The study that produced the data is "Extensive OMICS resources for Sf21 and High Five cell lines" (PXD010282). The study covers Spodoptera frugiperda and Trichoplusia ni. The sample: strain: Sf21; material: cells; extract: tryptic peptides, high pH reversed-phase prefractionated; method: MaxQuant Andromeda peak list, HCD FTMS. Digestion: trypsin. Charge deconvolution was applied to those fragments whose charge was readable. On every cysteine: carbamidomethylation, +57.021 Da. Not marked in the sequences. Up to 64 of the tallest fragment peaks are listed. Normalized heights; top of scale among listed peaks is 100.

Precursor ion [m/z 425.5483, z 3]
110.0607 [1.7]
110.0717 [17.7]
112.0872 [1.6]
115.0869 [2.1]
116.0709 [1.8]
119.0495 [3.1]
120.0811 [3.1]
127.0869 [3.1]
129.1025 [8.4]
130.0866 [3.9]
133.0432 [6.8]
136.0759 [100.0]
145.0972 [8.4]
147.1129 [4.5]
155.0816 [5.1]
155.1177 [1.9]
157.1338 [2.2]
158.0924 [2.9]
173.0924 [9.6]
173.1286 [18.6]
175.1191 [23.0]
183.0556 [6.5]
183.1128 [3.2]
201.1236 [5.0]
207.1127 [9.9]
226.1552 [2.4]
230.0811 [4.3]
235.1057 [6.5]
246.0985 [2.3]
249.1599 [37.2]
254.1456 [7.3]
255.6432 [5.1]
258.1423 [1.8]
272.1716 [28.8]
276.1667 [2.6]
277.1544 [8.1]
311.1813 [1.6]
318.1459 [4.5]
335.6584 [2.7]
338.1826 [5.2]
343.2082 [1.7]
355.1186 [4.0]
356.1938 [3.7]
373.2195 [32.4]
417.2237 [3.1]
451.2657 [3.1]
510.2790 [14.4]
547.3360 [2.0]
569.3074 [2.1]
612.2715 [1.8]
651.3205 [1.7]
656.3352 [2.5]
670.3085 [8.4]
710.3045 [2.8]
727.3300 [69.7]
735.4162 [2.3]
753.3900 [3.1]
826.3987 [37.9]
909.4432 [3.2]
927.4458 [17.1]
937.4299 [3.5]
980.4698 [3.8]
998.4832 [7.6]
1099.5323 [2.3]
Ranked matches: {"LYATVGCHPTR": "near certain, 99%"}
PTMs: only the fixed ones | Formula: C55H87N17O16S | Intensity explained: 79% | Backbone bonds with an ion: 9 of 10 | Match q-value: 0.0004 | Order not fixed by the main ion series: L1-Y2
Fragment ions:
110.0607 [1.7] (?)
110.0717 [17.7] (Imm-H)
112.0872 [1.6] (Imm-R-NH3)
115.0869 [2.1] (?)
116.0709 [1.8] (?)
119.0495 [3.1] (?)
120.0811 [3.1] (?)
127.0869 [3.1] (?)
129.1025 [8.4] (?)
130.0866 [3.9] (?)
133.0432 [6.8] (Imm-C(cam))
136.0759 [100.0] (Imm-Y)
145.0972 [8.4] (AT-CO internal)
147.1129 [4.5] (?)
155.0816 [5.1] (AT-H2O internal)
155.1177 [1.9] (?)
157.1338 [2.2] (?)
158.0924 [2.9] (y1-NH3+)
173.0924 [9.6] (AT internal)
173.1286 [18.6] (TV-CO internal)
175.1191 [23.0] (y1+)
183.0556 [6.5] (?)
183.1128 [3.2] (TV-H2O internal)
201.1236 [5.0] (TV internal)
207.1127 [9.9] (YA-CO internal)
226.1552 [2.4] (?)
230.0811 [4.3] (?)
235.1057 [6.5] (YA internal)
246.0985 [2.3] (?)
249.1599 [37.2] (a2+)
254.1456 [7.3] (?)
255.6432 [5.1] (y4++)
258.1423 [1.8] (TVG internal)
272.1716 [28.8] (?)
276.1667 [2.6] (y2+)
277.1544 [8.1] (b2+)
311.1813 [1.6] (?)
318.1459 [4.5] (?)
335.6584 [2.7] (y5++)
338.1826 [5.2] (?)
343.2082 [1.7] (?)
355.1186 [4.0] (GCH internal)
356.1938 [3.7] (y3-NH3+)
373.2195 [32.4] (y3+)
417.2237 [3.1] (?)
451.2657 [3.1] (?)
510.2790 [14.4] (y4+)
547.3360 [2.0] (?)
569.3074 [2.1] (?)
612.2715 [1.8] (?)
651.3205 [1.7] (?)
656.3352 [2.5] (?)
670.3085 [8.4] (y5+)
710.3045 [2.8] (y6-NH3+)
727.3300 [69.7] (y6+)
735.4162 [2.3] (?)
753.3900 [3.1] (?)
826.3987 [37.9] (y7+)
909.4432 [3.2] (y8-H2O+)
927.4458 [17.1] (y8+)
937.4299 [3.5] (?)
980.4698 [3.8] (y9-H2O+)
998.4832 [7.6] (y9+)
1099.5323 [2.3] (?)